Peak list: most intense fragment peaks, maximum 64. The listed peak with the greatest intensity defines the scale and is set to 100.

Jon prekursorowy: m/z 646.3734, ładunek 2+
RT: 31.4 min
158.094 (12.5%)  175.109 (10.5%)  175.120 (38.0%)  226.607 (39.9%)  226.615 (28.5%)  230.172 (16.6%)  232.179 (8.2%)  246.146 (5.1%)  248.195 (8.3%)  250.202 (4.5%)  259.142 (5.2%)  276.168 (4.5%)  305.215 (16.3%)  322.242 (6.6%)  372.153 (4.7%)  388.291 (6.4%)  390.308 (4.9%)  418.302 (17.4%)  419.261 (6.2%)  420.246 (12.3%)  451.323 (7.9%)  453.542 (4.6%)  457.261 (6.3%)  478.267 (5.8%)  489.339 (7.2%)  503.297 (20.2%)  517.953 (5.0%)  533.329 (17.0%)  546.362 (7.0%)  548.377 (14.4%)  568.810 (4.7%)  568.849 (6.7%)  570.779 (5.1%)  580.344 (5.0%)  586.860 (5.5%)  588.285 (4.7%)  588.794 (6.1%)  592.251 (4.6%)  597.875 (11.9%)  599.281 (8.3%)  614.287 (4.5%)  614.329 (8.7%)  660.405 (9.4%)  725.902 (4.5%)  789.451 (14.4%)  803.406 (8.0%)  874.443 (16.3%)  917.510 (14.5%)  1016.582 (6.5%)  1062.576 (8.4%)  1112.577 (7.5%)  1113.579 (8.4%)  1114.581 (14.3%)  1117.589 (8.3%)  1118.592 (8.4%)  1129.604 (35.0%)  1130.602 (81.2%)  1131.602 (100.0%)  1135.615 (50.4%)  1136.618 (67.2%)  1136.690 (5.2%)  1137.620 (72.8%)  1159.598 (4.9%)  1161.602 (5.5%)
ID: [+304.2071]-LAGNEQVTR
Probability correct: 0.99
Modifications: a TMTpro tag on the N-terminus | Error: +8.2 ppm | Backbone bonds with an ion: 8 of 8 | Source protein: Ribosomal RNA processing protein 1 homolog A (Rrp1, P56183) | Measured neutral mass: 1290.732 Da | Order taken from the database: none
Peak annotations: y1 175.120 | y2 276.168 | y4 503.297 | y7 803.406 | y8 874.443 | b1 418.302 | b2 489.339 | b3 546.362 | b4 660.405 | b5 789.451 | b6 917.510 | b7 1016.582 | y1-NH3 158.094 | y2-NH3 259.142 | y5-H2O 614.329 | a1 390.308 | intact tag 305.215

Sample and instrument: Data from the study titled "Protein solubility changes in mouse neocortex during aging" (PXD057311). Species of origin: Mus musculus. The sample: run type: fraction series; material: neocortex; fraction: basic pH fraction 54. Protease for the digest: trypsin. Spectra were acquired by HCD fragmentation; the instrument was Orbitrap Exploris 480.